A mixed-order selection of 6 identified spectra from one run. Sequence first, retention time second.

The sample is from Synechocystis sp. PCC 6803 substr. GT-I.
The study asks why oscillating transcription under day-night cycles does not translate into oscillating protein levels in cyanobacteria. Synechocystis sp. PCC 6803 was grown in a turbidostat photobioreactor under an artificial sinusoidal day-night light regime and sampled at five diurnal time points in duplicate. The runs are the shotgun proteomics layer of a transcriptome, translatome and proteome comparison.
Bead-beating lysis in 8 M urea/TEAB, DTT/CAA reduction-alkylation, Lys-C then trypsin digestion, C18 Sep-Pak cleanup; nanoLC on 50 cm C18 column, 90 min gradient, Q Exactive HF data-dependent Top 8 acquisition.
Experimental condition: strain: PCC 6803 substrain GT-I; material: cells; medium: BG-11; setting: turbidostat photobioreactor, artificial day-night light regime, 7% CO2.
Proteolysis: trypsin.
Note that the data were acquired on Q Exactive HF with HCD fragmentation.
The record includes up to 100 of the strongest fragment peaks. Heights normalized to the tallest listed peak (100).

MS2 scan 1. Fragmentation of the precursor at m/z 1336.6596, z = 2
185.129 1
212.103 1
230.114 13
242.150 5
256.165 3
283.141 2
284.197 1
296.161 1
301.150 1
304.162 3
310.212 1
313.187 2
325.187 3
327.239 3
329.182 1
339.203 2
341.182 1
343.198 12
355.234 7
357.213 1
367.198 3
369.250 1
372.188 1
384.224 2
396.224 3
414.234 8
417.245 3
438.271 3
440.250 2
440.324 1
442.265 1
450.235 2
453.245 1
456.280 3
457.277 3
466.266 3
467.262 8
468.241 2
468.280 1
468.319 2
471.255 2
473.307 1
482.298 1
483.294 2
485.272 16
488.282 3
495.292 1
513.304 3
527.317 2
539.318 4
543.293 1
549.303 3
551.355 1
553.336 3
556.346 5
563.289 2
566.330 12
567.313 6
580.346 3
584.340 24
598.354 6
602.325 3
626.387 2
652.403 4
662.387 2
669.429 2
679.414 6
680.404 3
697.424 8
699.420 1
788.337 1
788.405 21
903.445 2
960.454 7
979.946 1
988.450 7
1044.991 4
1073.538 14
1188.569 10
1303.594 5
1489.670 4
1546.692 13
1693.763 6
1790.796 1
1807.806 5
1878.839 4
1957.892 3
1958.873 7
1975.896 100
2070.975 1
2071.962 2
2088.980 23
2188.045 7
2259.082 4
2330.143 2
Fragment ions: y2 +ER 304.16 | y3 +L 417.25 | y4 +A 488.28 | y5 +N 602.33 | y6 +W 788.41 | y8 +GD 960.45 | y9 +L 1073.54 | y10 +D 1188.57 | y11 +D 1303.59 | y12 +W 1489.67 | y13 +G 1546.69 | y14 +F 1693.76 | y15 +N 1807.81 | y16 +A 1878.84 | y17 +P 1975.90 | y17(2+) 988.45 | y18 +L 2088.98 | y18(2+) 1044.99 | y19 +V 2188.05 | y20 +A 2259.08 | b2 +TQ 230.11 | b3 +L 343.20 | b4 +A 414.23 | b5 +A 485.27 | b6 +V 584.34 | b7 +L 697.42 | b19 2070.98 | y4-17 471.26 | y17-18 1957.89 | y17-17 1958.87 | y18-17 2071.96 | b2-18 212.10 | b3-18 325.19 | b4-18 396.22 | b5-18 467.26 | b5-17 468.24 | b6-18 566.33 | b6-17 567.31 | b7-18 679.41 | b7-17 680.40 | a5 457.28 | a6 556.35 | a7 669.43 | internal LA 185.13 | internal QL 242.15 | internal LAA 256.17 | internal PAN 283.14 | internal AVL 284.20 | internal VLP 310.21 | internal QLA 313.19 | internal LAAV 355.23 | internal QLAA 384.22
Call: TQLAAVLPANFGWDDLGDWNALER
Certainty: secure
tR = 72.0 min

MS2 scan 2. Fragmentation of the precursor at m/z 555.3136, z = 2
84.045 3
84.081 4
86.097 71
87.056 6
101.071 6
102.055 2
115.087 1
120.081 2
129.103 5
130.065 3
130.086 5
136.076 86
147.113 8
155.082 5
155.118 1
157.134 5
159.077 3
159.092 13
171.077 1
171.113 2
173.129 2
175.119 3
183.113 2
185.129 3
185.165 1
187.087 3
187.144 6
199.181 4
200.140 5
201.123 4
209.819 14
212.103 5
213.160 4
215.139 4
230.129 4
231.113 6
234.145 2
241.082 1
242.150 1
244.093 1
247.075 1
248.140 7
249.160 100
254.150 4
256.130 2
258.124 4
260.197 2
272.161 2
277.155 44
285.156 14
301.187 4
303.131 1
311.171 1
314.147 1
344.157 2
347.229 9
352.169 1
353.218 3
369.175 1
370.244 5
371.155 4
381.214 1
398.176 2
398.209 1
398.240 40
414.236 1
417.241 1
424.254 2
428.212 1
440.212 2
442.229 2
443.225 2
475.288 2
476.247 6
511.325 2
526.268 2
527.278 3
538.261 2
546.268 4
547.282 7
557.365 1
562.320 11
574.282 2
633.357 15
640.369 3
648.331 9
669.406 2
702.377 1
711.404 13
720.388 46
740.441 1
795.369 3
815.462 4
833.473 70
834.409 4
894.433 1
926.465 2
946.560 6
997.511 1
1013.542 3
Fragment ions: y1 +K 147.11 | y2 +L 260.20 | y3 +S 347.23 | y4 +Q 475.29 | y5 +S 562.32 | y6 +A 633.36 | y7 +S 720.39 | y8 +L 833.47 | y8(2+) 417.24 | y9 +L 946.56 | b2 +YL 277.16 | y1-18 129.10 | y1-17 130.09 | y7-18 702.38 | y8-18 815.46 | a2 249.16 | internal SA 159.08 | internal LS-28 173.13 | internal LS-18 183.11 | internal LS 201.12 | internal LSA-18 254.15 | internal LSA 272.16 | internal SQS 303.13 | imm. Q-17 84.05 | imm. K-17 84.08 | imm. L/I 86.10 | imm. Q 101.07 | imm. Y 136.08
Call: YLLSASQSLK
Certainty: secure
Likely co-fragmented peptide: LGNIAEIPPGK, charge 2, m/z 554.82; its peaks: b2 171.11 | b3 285.16 | y3 301.19 | b4 398.24 | y5 511.33 | y6 640.37 | b7 711.40
tR = 35.8 min

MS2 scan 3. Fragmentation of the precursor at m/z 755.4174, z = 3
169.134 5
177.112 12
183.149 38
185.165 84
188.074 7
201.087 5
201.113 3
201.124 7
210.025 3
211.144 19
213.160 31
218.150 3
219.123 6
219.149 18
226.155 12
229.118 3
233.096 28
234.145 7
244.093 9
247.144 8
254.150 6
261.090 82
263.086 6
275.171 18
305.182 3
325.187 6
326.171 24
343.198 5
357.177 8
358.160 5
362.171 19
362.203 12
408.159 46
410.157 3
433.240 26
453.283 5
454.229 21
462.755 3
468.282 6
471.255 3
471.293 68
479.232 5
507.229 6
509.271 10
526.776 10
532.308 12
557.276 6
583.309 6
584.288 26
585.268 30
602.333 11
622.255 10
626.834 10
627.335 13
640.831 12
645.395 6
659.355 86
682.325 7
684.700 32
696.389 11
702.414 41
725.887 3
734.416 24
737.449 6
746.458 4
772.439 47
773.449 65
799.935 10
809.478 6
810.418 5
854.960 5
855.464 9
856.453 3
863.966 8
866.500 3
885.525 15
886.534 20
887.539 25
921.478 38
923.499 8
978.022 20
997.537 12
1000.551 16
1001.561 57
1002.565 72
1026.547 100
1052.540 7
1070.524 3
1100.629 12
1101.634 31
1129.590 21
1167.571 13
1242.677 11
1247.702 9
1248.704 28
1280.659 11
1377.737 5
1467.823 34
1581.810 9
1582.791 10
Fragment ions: y2 +AK 218.15 | y3 +G 275.17 | y5 +PV 471.29 | y6 +M 602.33 | y7 +G 659.36 | y8 +L 772.44 | y9 +I 885.53 | y10 +D 1000.55 | y11 +E 1129.59 | y12 +I 1242.68 | y14 +PK 1467.82 | y14(2+) 734.42 | y15(2+) +M 799.94 | y16(2+) +Q 863.97 | y17(2+) +D 921.48 | y18(2+) +L 978.02 | y19(2+) +P 1026.55 | y19(3+) 684.70 | b2 +VI 213.16 | y2-17 201.12 | y16-18(2+) 854.96 | a2 185.17 | internal PVG 254.15 | internal PVGA 325.19 | internal PLD 326.17 | internal LDQ 357.18 | internal IED 358.16 | internal PLDQ 454.23 | internal PKIE 468.28 | internal PKIED 583.31 | internal PLDQM 585.27 | internal PLDQMP 682.33 | internal PKIEDI 696.39 | y16-18(2+) iso1 855.46
Call: VIPLDQMPKIEDILGMPVGAK
Certainty: secure
tR = 63.3 min

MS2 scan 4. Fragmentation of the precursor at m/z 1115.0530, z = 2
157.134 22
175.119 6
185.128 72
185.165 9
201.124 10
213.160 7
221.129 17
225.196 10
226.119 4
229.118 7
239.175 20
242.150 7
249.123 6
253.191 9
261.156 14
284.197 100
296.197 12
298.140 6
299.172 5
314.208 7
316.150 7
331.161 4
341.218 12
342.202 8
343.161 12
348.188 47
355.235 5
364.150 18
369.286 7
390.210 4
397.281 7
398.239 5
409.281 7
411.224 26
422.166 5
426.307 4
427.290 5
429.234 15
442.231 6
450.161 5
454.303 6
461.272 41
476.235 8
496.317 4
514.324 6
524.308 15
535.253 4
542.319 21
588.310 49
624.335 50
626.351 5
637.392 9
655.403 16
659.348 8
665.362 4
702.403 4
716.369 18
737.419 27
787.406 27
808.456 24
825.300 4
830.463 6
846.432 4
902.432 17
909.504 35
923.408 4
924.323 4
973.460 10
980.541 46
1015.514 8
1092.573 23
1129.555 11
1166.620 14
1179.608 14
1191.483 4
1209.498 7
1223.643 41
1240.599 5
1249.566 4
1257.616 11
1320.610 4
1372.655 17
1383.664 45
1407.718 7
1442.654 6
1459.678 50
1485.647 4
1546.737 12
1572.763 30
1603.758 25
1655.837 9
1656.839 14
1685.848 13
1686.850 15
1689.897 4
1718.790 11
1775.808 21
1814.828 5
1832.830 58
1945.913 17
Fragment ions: y2 +NK 261.16 | y3 +S 348.19 | y4 +L 461.27 | y5 +Y 624.34 | y6 +L 737.42 | y7 +A 808.46 | y8 +T 909.50 | y9 +A 980.54 | y10 +W 1166.62 | y11 +G 1223.64 | y12 +C(cam) 1383.66 | y13 +Y 1546.74 | y14 +G 1603.76 | y15 +D 1718.79 | y16 +G 1775.81 | y17 +G 1832.83 | y18 +I 1945.91 | y18(2+) 973.46 | b2 +AL 185.13 | b3 +V 284.20 | b4 +I 397.28 | b5 +G 454.30 | b7 +GD 626.35 | b9 +GY 846.43 | b12 +C(cam)GW 1249.57 | b13 +A 1320.61 | y3-17 331.16 | y17-18 1814.83 | b8-18 665.36 | a2 157.13 | a4 369.29 | a5 426.31 | internal LV-28 185.17 | internal LS 201.12 | internal LV 213.16 | internal IGGD 343.16
Call: ALVIGGDGYC(cam)GWATALYLSNK
Certainty: secure
tR = 61.9 min

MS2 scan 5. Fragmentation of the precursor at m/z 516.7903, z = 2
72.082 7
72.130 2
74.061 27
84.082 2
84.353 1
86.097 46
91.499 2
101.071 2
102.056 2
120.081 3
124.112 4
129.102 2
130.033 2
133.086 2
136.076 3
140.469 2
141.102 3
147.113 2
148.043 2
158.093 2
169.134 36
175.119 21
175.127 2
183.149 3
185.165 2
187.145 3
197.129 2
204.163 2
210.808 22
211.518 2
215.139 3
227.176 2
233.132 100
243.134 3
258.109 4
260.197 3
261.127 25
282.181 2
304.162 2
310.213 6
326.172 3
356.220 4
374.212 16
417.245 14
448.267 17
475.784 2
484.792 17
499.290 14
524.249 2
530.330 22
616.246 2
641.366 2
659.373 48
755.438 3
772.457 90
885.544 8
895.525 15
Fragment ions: y1 +R 175.12 | y2 +E 304.16 | y3 +I 417.25 | y4 +L 530.33 | y5 +E 659.37 | y6 +L 772.46 | y7 +I 885.54 | b2 +M(ox)I 261.13 | b3 +L 374.21 | y1-17 158.09 | y5-18 641.37 | y6-17 755.44 | b2-64 197.13 | b3-64 310.21 | a2 233.13 | p-64(2+) 484.79 | internal LE-28 215.14 | internal IL 227.18 | internal LE 243.13 | internal ILE 356.22 | imm. L/I 86.10 | imm. E 102.06
Call: M(ox)ILELIER
Certainty: secure
tR = 45.4 min

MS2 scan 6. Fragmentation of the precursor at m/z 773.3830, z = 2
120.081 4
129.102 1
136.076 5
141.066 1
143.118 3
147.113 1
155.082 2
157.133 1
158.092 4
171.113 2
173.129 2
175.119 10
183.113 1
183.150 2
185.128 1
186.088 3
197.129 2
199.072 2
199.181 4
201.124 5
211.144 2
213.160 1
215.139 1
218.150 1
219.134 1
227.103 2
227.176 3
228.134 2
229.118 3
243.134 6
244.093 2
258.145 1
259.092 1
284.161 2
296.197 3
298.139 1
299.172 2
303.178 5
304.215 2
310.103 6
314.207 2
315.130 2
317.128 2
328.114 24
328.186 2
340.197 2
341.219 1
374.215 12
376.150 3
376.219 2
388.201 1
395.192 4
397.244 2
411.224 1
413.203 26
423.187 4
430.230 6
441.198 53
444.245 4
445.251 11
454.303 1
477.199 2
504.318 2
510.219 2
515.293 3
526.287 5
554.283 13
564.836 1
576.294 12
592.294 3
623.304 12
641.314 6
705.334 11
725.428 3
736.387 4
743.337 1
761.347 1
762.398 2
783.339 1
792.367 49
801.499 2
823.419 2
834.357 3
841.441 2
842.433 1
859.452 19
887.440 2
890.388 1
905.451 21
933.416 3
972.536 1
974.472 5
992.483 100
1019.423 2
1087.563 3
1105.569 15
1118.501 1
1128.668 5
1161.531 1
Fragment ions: y1 +R 175.12 | y2 +Q 303.18 | y3 +A 374.22 | y4 +A 445.25 | y5 +M 576.29 | y6 +E 705.33 | y7 +S 792.37 | y8 +L 905.45 | y9 +S 992.48 | y10 +I 1105.57 | b2 +(pyro)-QS 199.07 | b3 +E 328.11 | b4 +L 441.20 | b5 +I 554.28 | b6 +S 641.31 | y1-17 158.09 | y8-18 887.44 | y9-18 974.47 | y10-18 1087.56 | b3-18 310.10 | b4-18 423.19 | b6-18 623.30 | b7-18 736.39 | b8-18 823.42 | a4 413.20 | a5 526.29 | internal IS-28 173.13 | internal IS-18 183.11 | internal LI-28 199.18 | internal IS 201.12 | internal EL-28 215.14 | internal LI 227.18 | internal EL 243.13 | internal LIS-18 296.20 | internal LIS 314.21
Call: (pyro)-QSELISLSEMAAQR
Certainty: secure
Likely co-fragmented peptide: NAPYDTVEEVLDIPGLSETQK, charge 3, m/z 773.38; its peaks: y1 147.11 | b2 186.09 | y3 376.22 | y5 592.29 | b7 761.35 | y7 762.40 | y8 859.45 | b8 890.39 | y9 972.54 | b10 1118.50
tR = 63.7 min